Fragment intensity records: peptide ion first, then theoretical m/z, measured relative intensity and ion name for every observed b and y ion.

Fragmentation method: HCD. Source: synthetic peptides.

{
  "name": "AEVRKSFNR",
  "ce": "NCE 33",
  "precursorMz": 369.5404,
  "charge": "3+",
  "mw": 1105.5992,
  "msms": [[453.767, 100, "y7^2+"], [518.288, 81, "y8^2+"], [175.119, 52, "y1"], [523.262, 38, "y4"], [651.357, 29, "y5"], [436.230, 25, "y3"], [289.162, 14, "y2"], [404.233, 11, "y6^2+"], [201.087, 8, "b2"]]
}

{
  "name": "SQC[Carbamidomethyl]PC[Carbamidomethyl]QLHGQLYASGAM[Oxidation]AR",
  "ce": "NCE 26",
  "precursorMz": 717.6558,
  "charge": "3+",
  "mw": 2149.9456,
  "msms": [[888.419, 100, "y16^2+"], [968.435, 60, "y17^2+"], [216.098, 35, "b2"], [376.129, 29, "b3"], [842.383, 15, "y8"], [608.282, 12, "y6"], [679.319, 12, "y7"], [521.250, 6, "y5"], [655.292, 6, "b11^2+"], [639.306, 4, "y12^2+"], [695.848, 4, "y13^2+"], [955.467, 4, "y9"], [1140.547, 4, "y11"], [175.119, 2, "y1"], [598.750, 2, "b10^2+"], [759.878, 2, "y14^2+"], [772.343, 2, "b13^2+"], [839.893, 2, "y15^2+"], [879.888, 2, "b16^2+"], [1277.606, 2, "y12"]]
}

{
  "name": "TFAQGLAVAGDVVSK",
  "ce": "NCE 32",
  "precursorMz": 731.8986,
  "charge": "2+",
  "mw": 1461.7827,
  "msms": [[845.473, 100, "y9"], [249.123, 98, "b2"], [1015.578, 95, "y11"], [675.367, 84, "y7"], [774.436, 65, "y8"], [604.330, 44, "y6"], [320.160, 32, "b3"], [1214.674, 32, "y13"], [234.145, 30, "y2"], [333.213, 24, "y3"], [432.282, 23, "y4"], [958.557, 23, "y10"], [1143.637, 18, "y12"], [147.113, 13, "y1"], [448.219, 9, "b4"], [505.241, 9, "b5"], [618.325, 8, "b6"], [689.362, 7, "b7"], [547.309, 5, "y5"], [572.322, 5, "y12^2+"], [788.430, 3, "b8"], [607.841, 2, "y13^2+"]]
}

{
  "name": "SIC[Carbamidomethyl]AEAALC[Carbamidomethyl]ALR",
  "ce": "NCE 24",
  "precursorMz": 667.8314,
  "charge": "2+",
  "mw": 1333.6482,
  "msms": [[567.773, 100, "y10^2+"], [774.429, 69, "y7"], [903.472, 64, "y8"], [974.509, 61, "y9"], [703.392, 57, "y6"], [632.355, 50, "y5"], [519.271, 43, "y4"], [1134.539, 43, "y10"], [361.154, 32, "b3"], [201.123, 22, "b2"], [359.240, 14, "y3"], [175.119, 12, "y1"], [432.191, 11, "b4"], [561.234, 10, "b5"], [288.203, 7, "y2"], [816.392, 5, "b8"], [624.315, 2, "y11^2+"]]
}